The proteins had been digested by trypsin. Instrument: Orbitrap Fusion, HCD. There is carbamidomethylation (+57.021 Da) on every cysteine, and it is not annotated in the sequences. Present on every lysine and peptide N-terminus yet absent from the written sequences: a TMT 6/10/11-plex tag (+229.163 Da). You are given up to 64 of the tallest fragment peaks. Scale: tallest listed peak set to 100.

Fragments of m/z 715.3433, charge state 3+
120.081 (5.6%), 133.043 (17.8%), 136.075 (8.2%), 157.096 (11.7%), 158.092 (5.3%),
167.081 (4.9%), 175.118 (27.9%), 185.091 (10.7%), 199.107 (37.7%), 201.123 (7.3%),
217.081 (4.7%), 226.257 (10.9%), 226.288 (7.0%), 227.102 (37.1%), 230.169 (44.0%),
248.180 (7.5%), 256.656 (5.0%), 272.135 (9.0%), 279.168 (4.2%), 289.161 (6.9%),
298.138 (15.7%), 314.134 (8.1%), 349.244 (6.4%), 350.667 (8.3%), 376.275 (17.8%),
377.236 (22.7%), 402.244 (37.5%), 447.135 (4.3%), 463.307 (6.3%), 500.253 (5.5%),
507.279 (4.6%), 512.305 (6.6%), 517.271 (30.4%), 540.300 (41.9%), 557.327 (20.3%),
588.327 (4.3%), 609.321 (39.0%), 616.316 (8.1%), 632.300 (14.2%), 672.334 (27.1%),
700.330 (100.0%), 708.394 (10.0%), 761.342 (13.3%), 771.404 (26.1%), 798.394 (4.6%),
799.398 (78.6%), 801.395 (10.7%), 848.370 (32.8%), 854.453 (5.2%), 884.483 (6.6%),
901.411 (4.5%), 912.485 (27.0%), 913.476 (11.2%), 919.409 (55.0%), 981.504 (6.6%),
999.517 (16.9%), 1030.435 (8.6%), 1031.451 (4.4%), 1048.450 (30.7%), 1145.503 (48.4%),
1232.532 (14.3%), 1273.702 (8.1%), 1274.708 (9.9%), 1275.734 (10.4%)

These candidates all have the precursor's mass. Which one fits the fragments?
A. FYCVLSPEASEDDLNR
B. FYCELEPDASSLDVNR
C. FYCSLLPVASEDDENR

A, sequence FYCVLSPEASEDDLNR. Series b and y, matched ions: 17 for A, 5 for B and 5 for C.

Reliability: high
Annotation: immonium F = 120.081, immonium C(cam) = 133.043, immonium Y = 136.075, internal SP-CO = 157.096, y1-NH3 = 158.092, internal SP-H2O = 167.081, y1 = 175.118, internal SP = 185.091, internal PE-CO = 199.107, internal LS = 201.123, internal SE = 217.081, internal PE = 227.102, cleaved tag = 230.169, y2-NH3 = 272.135, y2 = 289.161, internal PEA = 298.138, internal SPE = 314.134, a1 = 349.244, b1 = 377.236, y3 = 402.244, internal SEDD = 447.135, a2 = 512.305, y4 = 517.271, b2 = 540.300, y5 = 632.300, a3 = 672.334, b3 = 700.330, y6 = 761.342, a4 = 771.404, b4 = 799.398, y7 = 848.370, a5 = 884.483, b5 = 912.485, y8 = 919.409, b6-H2O = 981.504, b6 = 999.517, y9-H2O = 1030.435, y9 = 1048.450, y10 = 1145.503, y11 = 1232.532